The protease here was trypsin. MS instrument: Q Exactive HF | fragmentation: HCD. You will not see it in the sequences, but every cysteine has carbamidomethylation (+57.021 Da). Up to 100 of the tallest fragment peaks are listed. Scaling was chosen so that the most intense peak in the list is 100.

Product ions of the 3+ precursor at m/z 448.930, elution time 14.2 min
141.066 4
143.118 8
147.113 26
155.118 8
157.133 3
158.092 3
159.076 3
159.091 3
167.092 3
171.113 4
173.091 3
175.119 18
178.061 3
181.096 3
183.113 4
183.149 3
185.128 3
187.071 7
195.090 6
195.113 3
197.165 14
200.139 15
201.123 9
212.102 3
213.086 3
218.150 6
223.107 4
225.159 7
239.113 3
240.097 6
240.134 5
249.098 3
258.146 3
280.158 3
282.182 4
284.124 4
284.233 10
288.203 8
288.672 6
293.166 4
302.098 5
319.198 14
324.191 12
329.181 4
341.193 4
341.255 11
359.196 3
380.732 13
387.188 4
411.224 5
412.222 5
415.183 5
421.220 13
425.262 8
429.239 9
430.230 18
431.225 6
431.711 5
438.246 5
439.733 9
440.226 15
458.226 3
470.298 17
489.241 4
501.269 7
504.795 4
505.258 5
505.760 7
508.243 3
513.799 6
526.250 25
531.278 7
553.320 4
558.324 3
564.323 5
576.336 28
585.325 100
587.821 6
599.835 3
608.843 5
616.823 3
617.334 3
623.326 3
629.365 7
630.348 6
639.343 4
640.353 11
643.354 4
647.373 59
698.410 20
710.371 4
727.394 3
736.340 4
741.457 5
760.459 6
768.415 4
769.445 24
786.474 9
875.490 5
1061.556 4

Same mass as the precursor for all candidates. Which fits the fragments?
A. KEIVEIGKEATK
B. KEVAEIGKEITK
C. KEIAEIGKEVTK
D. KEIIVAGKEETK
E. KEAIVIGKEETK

A, namely KEIVEIGKEATK. Matches among the b and y ions: 12 for A, 5 for B, 4 for C, 4 for D and 5 for E.

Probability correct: 0.85
Close rivals: KEIVEIGKETAK [0.05]
Annotation (first sequence):
- y1+, 147.11
- b2-H2O+, 240.13
- b2+, 258.15
- y5-NH3++, 280.16
- y5++, 288.67
- y3+, 319.20
- internal KEA, 329.18
- y8-H2O++, 429.24
- y4-H2O+, 430.23
- y8++, 438.25
- b4+, 470.30
- b9-H2O++, 504.80
- b9++, 513.80
- y5-H2O+, 558.32
- y5+, 576.34
- b11++, 599.84
- y11++, 608.84
- a7+, 741.46
- b7+, 769.45
- y8+, 875.49